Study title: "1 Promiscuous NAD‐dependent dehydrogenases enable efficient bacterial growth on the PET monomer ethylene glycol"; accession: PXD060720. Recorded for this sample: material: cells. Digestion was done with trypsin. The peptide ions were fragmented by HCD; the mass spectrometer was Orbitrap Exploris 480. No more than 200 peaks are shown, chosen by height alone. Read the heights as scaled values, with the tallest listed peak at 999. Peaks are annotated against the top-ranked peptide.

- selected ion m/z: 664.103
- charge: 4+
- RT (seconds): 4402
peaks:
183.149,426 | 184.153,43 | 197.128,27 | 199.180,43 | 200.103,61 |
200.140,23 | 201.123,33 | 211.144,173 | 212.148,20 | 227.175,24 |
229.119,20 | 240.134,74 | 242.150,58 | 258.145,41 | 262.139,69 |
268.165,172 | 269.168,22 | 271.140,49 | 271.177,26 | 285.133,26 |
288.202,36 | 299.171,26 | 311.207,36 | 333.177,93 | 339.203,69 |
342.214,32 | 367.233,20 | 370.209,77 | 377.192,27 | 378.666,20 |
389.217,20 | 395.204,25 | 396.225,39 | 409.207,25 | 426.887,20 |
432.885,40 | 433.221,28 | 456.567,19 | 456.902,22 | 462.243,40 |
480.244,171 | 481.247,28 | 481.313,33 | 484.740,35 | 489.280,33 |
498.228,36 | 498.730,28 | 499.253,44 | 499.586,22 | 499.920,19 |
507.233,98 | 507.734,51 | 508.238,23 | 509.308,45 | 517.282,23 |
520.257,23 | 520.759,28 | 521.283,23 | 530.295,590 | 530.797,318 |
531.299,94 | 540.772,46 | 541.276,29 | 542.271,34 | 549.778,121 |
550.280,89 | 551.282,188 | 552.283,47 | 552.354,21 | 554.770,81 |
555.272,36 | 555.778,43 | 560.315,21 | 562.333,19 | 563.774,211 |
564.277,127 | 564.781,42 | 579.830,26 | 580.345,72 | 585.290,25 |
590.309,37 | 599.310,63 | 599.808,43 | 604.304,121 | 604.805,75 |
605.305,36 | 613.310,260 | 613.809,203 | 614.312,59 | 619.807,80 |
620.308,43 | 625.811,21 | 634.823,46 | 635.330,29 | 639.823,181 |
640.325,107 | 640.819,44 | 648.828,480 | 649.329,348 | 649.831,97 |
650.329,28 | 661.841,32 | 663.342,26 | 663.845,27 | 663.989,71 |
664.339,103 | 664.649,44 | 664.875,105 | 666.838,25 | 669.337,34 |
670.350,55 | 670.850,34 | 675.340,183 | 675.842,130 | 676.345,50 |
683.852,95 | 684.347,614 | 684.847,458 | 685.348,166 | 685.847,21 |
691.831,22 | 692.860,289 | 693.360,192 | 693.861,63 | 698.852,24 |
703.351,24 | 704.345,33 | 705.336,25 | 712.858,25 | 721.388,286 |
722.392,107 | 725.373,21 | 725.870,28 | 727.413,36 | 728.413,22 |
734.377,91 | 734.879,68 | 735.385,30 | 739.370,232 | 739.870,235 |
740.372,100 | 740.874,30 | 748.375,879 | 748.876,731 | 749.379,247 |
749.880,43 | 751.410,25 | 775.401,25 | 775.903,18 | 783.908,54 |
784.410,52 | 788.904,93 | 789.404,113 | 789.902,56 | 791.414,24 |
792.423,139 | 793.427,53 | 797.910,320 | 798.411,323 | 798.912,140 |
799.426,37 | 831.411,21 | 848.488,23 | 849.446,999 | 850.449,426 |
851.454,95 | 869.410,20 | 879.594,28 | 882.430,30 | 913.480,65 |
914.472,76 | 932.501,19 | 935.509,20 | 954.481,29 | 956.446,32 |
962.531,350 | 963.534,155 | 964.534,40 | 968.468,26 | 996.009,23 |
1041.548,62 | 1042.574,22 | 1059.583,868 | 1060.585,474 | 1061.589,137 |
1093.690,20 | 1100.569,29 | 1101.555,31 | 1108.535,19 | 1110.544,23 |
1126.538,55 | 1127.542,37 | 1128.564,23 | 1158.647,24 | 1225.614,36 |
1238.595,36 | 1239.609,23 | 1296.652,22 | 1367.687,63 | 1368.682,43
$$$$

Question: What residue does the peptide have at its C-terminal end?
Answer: Lysine, symbol K.

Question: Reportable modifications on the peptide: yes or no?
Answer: No reportable modification.

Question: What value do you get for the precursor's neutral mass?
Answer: Mass (neutral) 2652.383 Da, computed as (m/z − 1.00728) × 4.

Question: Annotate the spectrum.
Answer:
m/z 262.139: y2
m/z 333.177: y3
m/z 480.244: y4
m/z 551.282: y5
m/z 721.388: y7
m/z 792.423: y8
m/z 849.446: y9
m/z 962.531: y10
m/z 1059.583: y11
m/z 530.295: y11++
m/z 1158.647: y12
m/z 579.830: y12++
m/z 799.426: y24+++
m/z 258.145: b2
m/z 395.204: b3
m/z 542.271: b4
m/z 705.336: b5
m/z 507.233: b9++
m/z 1126.538: b10
m/z 563.774: b10++
m/z 1225.614: b11
m/z 613.310: b11++
m/z 409.207: b11+++
m/z 1296.652: b12
m/z 648.828: b12++
m/z 432.885: b12+++
m/z 1367.687: b13
m/z 684.347: b13++
m/z 456.567: b13+++
m/z 748.375: b14++
m/z 499.253: b14+++
m/z 797.910: b15++
m/z 775.401: y8-NH3
m/z 240.134: b2-H2O
m/z 377.192: b3-H2O
m/z 498.228: b9-H2O++
m/z 1108.535: b10-H2O
m/z 554.770: b10-H2O++
m/z 604.304: b11-H2O++
m/z 639.823: b12-H2O++
m/z 675.340: b13-H2O++
m/z 739.370: b14-H2O++
m/z 788.904: b15-H2O++
m/z 789.404: b15-NH3++
m/z 183.149: int(PL-CO)
m/z 197.128: int(VP)
m/z 200.103: int(AQ)
m/z 211.144: int(PL)
m/z 242.150: int(VAA)
m/z 268.165: int(PLG)
m/z 271.140: int(AAQ)
m/z 285.133: int(HF)
m/z 299.171: int(AQV)
m/z 339.203: int(PLGA)
m/z 367.233: int(VPLG)
m/z 370.209: int(VAAQ)
m/z 389.217: int(GLAF)
m/z 396.225: int(AQVP)
m/z 509.308: int(PLGAGL)
m/z 184.153: int(PL-CO) M+1
m/z 212.148: int(PL) M+1
m/z 269.168: int(PLG) M+1
m/z 433.221: b12+++ M+1
m/z 456.902: b13+++ M+1
m/z 481.247: y4 M+1
m/z 498.730: b9-H2O++ M+1
m/z 499.586: b14+++ M+1
m/z 499.920: b14+++ M+2
m/z 507.734: b9++ M+1
m/z 508.238: b9++ M+2
m/z 530.797: y11++ M+1
m/z 531.299: y11++ M+2
m/z 552.283: y5 M+1
m/z 555.272: b10-H2O++ M+1
m/z 555.778: b10-H2O++ M+2
m/z 564.277: b10++ M+1
m/z 564.781: b10++ M+2
m/z 604.805: b11-H2O++ M+1
m/z 605.305: b11-H2O++ M+2
m/z 613.809: b11++ M+1
m/z 614.312: b11++ M+2
m/z 640.325: b12-H2O++ M+1
m/z 649.329: b12++ M+1
m/z 649.831: b12++ M+2
m/z 650.329: b12++ M+3
m/z 675.842: b13-H2O++ M+1
m/z 676.345: b13-H2O++ M+2
m/z 684.847: b13++ M+1
m/z 685.348: b13++ M+2
m/z 685.847: b13++ M+3
m/z 722.392: y7 M+1
m/z 739.870: b14-H2O++ M+1
m/z 740.372: b14-H2O++ M+2
m/z 740.874: b14-H2O++ M+3
m/z 748.876: b14++ M+1
m/z 749.379: b14++ M+2
m/z 749.880: b14++ M+3
m/z 789.902: b15-NH3++ M+1
m/z 793.427: y8 M+1
m/z 798.411: b15++ M+1
m/z 798.912: b15++ M+2
m/z 850.449: y9 M+1
m/z 851.454: y9 M+2
m/z 963.534: y10 M+1
m/z 964.534: y10 M+2
m/z 1060.585: y11 M+1
m/z 1061.589: y11 M+2
m/z 1127.542: b10 M+1
m/z 1368.682: b13 M+1

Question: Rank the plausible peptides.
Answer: EKHFYGGHGIVAAQVPLGAGLAFADK
P(correct): 99%

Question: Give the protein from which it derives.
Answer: Pyruvate dehydrogenase E1 component subunit alpha (pdhA, A1B8W4), residues 117 to 142.